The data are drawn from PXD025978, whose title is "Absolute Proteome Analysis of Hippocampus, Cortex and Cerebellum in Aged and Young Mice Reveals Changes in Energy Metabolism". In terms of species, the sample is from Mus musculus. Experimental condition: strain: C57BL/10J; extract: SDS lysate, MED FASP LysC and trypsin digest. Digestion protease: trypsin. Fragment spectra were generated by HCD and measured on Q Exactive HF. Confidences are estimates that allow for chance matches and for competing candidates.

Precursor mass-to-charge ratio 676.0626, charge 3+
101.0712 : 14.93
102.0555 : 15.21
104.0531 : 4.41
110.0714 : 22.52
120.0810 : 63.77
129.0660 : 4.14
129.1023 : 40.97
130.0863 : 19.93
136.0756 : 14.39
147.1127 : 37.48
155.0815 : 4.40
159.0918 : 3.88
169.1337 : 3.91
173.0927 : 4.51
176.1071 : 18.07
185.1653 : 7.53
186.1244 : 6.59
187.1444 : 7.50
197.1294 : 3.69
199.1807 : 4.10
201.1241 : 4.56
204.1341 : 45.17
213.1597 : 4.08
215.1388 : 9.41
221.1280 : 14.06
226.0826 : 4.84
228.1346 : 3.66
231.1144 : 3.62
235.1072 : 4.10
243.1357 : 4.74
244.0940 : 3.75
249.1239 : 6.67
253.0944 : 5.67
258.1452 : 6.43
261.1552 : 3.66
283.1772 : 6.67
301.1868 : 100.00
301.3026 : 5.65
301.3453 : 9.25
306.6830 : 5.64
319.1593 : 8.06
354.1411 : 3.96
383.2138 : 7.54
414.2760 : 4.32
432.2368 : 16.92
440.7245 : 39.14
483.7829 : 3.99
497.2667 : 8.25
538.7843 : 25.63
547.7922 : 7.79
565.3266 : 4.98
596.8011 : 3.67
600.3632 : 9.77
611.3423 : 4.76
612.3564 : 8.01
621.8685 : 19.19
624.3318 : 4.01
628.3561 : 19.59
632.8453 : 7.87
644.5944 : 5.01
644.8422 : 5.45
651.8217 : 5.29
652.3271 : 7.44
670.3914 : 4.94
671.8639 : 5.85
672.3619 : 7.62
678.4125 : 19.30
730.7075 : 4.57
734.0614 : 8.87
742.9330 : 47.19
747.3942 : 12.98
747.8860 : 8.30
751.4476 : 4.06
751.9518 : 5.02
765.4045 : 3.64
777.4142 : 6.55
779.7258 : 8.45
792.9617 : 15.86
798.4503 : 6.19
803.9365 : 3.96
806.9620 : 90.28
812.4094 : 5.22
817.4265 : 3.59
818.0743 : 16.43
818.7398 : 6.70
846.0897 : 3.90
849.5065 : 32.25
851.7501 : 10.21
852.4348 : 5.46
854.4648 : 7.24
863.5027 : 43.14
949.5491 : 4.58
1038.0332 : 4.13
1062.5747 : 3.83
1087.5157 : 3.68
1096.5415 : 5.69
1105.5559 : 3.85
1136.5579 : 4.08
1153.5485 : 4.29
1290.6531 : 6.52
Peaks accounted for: 147.1127 (y1 +K); 204.1341 (y2 +G); 301.1868 (y3 +P); 612.3564 (b5); 306.6830 (b5²⁺); 565.3266 (b9²⁺); 621.8685 (b10²⁺ +L); 678.4125 (b11²⁺ +L); 742.9330 (b12²⁺ +E); 806.9620 (b13²⁺ +Q); 863.5027 (b14²⁺ +L); 129.1023 (y1-H2O); 130.0863 (y1-NH3); 186.1244 (y2-H2O); 283.1772 (y3-H2O); 949.5491 (b8-NH3); 798.4503 (b13-NH3²⁺); 670.3914 (parent-NH3³⁺); 101.0712 (imm. Q); 102.0555 (imm. E); 136.0756 (imm. Y)
Proposed sequence: RLARDQLIYLLEQLPGK (0.99)
Modified residues: none
Molecular formula: C92H156N26O25
Monoisotopic mass: 2025.1735 Da
Error: -3.7 ppm
Explained intensity: 45%
Bonds covered: 9 of 16
Protein match: Vacuolar protein sorting-associated protein 33B (Vps33b, P59016)
Residues: 20-36
Taxon: Mus musculus
Residues whose order the peaks leave open: R1-D5, Q6-Y9